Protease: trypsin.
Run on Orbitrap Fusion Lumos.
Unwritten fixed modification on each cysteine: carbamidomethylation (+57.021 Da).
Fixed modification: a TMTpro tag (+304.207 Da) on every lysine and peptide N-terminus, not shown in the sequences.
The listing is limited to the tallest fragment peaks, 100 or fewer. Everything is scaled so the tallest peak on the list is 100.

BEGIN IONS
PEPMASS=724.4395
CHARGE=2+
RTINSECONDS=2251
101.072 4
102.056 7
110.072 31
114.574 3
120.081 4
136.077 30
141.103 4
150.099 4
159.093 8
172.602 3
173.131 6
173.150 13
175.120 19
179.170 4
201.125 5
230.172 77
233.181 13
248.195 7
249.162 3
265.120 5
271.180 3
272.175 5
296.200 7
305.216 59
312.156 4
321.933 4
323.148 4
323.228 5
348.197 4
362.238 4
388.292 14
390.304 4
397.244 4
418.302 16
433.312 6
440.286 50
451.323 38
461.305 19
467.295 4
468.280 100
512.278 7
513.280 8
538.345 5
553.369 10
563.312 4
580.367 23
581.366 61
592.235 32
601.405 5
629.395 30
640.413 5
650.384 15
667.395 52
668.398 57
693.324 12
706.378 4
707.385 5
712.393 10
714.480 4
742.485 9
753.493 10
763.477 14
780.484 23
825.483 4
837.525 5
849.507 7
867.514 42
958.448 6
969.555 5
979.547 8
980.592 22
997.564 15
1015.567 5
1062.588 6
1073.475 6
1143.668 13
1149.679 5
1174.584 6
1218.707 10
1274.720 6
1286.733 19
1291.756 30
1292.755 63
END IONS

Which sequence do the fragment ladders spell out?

Precursor m/z 724.4395, charge 2+, neutral mass 1446.864 Da.

In the y series, reading runs from the C-terminus and begins at water plus a proton (19.018):
y1 451.323: +432.305 = K(+304.21)
y2 580.367: +129.044 = E
y3 667.395: +87.028 = S
y4 780.484: +113.089 = L/I
y5 867.514: +87.030 = S
y6 980.592: +113.078 = L/I
Subtracting the last y ion from MH+: 467.28 = Y with the terminal +304.21

b ladder from the N-terminus, baseline proton = 1.007:
b1 468.280: +467.273 = Y with the terminal +304.21
b2 581.366: +113.086 = L/I
b3 668.398: +87.032 = S
b? 997.564: +329.166 = an unresolved gap
The whole peptide (MH+ - H2O) lies 432.30 above the last b ion, matching K(+304.21)

With a calculated mass of 1446.858 Da, YISLSEK is the matched peptide. The masses do not tell L from I, so that choice is not read from the ladders.

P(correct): 0.90
Other contenders: YLSLSEK - 0.05
Peak assignments (best match): 102.056: immonium E, 136.077: immonium Y, 173.131: IS-CO internal, 201.125: IS internal, 305.216: intact tag, 433.312: y1-H2O, 440.286: a1, 451.323: y1, 468.280: b1, 553.369: a2, 580.367: y2, 581.366: b2, 650.384: b3-H2O, 667.395: y3, 668.398: b3, 763.477: b4-H2O, 780.484: y4, 849.507: y5-H2O, 867.514: y5, 979.547: b6-H2O, 980.592: y6, 997.564: b6